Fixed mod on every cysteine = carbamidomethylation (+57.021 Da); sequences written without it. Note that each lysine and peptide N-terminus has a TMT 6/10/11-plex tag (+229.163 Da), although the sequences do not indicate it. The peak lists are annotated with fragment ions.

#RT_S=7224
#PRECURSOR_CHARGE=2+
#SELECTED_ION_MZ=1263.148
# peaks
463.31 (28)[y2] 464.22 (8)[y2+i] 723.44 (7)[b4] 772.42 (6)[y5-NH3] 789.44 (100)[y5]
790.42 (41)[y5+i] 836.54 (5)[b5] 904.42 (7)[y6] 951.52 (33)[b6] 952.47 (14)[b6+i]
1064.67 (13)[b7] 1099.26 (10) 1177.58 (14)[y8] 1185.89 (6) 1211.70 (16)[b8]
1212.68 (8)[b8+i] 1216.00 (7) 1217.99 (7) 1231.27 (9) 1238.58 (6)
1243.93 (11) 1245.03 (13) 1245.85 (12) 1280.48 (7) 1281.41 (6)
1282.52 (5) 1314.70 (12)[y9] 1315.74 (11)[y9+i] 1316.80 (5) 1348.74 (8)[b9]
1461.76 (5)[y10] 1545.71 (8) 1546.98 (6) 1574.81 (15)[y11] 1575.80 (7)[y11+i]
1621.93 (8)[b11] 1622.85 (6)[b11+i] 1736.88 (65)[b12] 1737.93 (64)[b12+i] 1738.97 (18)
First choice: HLNEIDLFHCIDPNDSK
Match confidence: almost certain
PTMs: only the fixed ones
Elemental formula: C105[13C]8H175N27[15N]2O34S
Intensity explained: 79%
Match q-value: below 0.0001
From protein: Prostaglandin E synthase 3 (PTGES3, Q15185)
Residues: 49-65
Organism: Homo sapiens
Observed mass: 2524.281 Da

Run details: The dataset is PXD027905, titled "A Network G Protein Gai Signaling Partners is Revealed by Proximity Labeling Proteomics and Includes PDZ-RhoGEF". Origin (species): Homo sapiens. Digestion of the proteins employed trypsin. These are CID spectra acquired on Orbitrap Fusion. Fragments were measured at unit resolution, so match them within 0.5 m/z.